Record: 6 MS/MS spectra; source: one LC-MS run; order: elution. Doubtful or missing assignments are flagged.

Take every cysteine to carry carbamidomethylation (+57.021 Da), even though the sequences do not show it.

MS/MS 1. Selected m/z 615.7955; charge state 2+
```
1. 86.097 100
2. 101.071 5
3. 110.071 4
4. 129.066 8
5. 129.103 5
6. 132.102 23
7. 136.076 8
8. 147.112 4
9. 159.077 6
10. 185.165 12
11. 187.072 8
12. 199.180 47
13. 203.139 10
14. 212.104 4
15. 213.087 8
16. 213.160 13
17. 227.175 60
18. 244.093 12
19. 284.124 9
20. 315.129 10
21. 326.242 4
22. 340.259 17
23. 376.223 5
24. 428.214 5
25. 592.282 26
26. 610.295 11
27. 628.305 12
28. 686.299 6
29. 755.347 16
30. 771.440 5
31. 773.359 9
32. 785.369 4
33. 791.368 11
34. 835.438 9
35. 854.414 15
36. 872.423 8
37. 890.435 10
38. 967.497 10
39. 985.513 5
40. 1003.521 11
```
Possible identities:
#1 LGGAEEEVGADAL	0.85
#2 another sequence or form	0.15
Modified residues: none
Chemical formula: C51H83N13O22
Source protein: Hemoglobin alpha, subunit D (HBAD, A0A674HCY7)
Specificity: one end was not made by the enzyme
Peak labels:
86.097: L/I immonium
132.102: y1
203.139: y2
244.093: int GAD
315.129: int GGAE
428.214: b5
686.299: b7
785.369: b8

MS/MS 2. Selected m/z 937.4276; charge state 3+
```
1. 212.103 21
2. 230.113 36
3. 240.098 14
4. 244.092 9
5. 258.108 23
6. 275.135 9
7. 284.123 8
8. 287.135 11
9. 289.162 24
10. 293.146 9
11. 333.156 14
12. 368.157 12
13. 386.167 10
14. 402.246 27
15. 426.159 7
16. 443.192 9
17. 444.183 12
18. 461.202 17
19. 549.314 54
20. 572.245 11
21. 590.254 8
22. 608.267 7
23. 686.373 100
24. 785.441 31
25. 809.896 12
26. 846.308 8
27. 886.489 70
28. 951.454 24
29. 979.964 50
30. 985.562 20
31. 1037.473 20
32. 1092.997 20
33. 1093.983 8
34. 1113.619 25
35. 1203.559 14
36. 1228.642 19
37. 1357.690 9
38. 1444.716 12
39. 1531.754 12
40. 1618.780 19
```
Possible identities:
#1 MRDMGEMVTQGQTDAQYM(+15.99)FLRQR selected as M+2	0.55
#2 another sequence or form	0.45
Peak labels:
426.159: b7²⁺
590.254: b10²⁺
1203.559: y20²⁺
1228.642: y9
1444.716: y11

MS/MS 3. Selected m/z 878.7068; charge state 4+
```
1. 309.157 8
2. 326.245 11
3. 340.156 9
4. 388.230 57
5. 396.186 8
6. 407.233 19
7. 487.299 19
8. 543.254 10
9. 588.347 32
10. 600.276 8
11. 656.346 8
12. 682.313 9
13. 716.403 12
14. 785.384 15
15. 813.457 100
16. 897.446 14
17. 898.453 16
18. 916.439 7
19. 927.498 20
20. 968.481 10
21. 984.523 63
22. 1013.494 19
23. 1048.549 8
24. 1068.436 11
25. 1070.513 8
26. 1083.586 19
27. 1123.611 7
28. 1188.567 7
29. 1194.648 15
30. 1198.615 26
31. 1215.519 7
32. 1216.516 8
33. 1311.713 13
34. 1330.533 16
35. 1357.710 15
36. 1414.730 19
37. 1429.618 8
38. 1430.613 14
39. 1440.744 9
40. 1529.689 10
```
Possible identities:
#1 LISKPQNLNDAYGPPSNFLEIDVGNPQTVGVGR selected as M+2	0.85
#2 another sequence or form	0.15
Modified residues: none
Chemical formula: C155H245N43O50
Peak labels:
388.230: y4
396.186: int PPSN
407.233: y8²⁺
487.299: y5
543.254: int PPSNF
588.347: y6
682.313: int PQNLND
716.403: y7
813.457: y8
927.498: y9
984.523: y10
1048.549: y20²⁺
1083.586: y11
1123.611: b10
1194.648: b11
1198.615: y12
1311.713: y13
1357.710: b12
1414.730: b13
1440.744: y14

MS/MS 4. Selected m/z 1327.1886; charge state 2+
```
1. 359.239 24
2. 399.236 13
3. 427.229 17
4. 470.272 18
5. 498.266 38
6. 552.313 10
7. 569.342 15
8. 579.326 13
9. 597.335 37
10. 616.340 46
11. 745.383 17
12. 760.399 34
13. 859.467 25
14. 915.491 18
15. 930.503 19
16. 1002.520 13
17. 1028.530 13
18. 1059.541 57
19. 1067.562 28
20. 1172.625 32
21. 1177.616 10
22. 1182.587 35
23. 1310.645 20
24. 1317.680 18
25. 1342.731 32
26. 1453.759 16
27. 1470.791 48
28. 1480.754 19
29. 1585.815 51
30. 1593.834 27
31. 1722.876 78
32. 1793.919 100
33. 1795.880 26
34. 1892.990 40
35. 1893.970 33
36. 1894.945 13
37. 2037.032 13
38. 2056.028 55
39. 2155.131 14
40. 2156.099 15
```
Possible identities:
#1 GGLAGAAVYVAHDQGLLGSGIEGAEALR selected as M+1	0.99
Modified residues: none
Chemical formula: C115H186N34O38
Source protein: MICOS complex subunit MIC13 (MICOS13, H0YQG0)
Peak labels:
359.239: y3
399.236: a6
427.229: b6
470.272: y4-H2O
498.266: b7
569.342: a8
579.326: b8-H2O
597.335: b8
616.340: y6
745.383: y7
760.399: b9
859.467: b10
915.491: y9
930.503: b11
1002.520: y10
1028.530: y20²⁺
1059.541: y11
1067.562: b12
1172.625: y12
1177.616: y24²⁺
1182.587: b13
1310.645: b14
1317.680: prec-H2O²⁺
1342.731: y14
1453.759: y15-NH3
1470.791: y15
1480.754: b16
1585.815: y16
1593.834: b17
1722.876: y17
1793.919: y18
1892.990: y19
2037.032: b22
2056.028: y20

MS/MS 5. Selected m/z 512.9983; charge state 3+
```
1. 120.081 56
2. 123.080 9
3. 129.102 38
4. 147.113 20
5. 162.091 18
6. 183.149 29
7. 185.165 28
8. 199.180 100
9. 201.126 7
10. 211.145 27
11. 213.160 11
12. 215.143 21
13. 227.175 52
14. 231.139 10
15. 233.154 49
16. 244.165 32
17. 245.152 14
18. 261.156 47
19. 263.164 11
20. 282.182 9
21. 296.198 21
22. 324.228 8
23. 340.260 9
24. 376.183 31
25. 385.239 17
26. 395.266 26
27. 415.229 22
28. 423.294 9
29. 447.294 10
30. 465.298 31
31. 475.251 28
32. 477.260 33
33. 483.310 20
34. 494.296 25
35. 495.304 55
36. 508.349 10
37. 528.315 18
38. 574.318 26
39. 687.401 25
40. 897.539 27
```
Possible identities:
#1 LILLSVPLLVVDNK selected as M+1	0.99
Modified residues: none
Chemical formula: C73H130N16O19
Source protein: Coatomer subunit alpha (COPA, A0A674GRQ2)
Peak labels:
129.102: y1-H2O
147.113: y1
199.180: a2
227.175: b2
261.156: y2
324.228: int PLL
340.260: b3
376.183: y3
423.294: int VPLL
475.251: y4
574.318: y5
687.401: y6
897.539: y8

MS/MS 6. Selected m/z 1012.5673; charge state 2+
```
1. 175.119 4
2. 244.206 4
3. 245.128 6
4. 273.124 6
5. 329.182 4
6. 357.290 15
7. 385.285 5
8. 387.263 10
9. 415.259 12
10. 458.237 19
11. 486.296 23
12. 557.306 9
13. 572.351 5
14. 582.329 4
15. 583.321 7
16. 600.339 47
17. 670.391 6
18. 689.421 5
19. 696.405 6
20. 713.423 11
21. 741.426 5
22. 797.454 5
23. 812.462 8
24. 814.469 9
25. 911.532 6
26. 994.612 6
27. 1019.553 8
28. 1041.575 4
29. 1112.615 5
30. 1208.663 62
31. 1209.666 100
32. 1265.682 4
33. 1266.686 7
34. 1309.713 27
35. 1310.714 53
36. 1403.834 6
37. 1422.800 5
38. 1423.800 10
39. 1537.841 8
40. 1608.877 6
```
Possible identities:
#1 MLNAREPKVVNGPEILNK selected as M+2	0.35
#2 another sequence or form	0.65
Peak labels:
245.128: b2
696.405: y6-NH3
713.423: y6
1309.713: b12
1310.714: b12 M+1

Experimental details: Species of origin: Taeniopygia guttata. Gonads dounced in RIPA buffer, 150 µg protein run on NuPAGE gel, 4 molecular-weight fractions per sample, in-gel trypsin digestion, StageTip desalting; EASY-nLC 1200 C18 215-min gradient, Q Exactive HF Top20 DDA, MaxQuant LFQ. Conditions of this sample: run type: fraction series; extract: RIPA buffer protein extract, SDS-PAGE in-gel tryptic digest. Proteolysis was carried out with trypsin. Frag. method: HCD.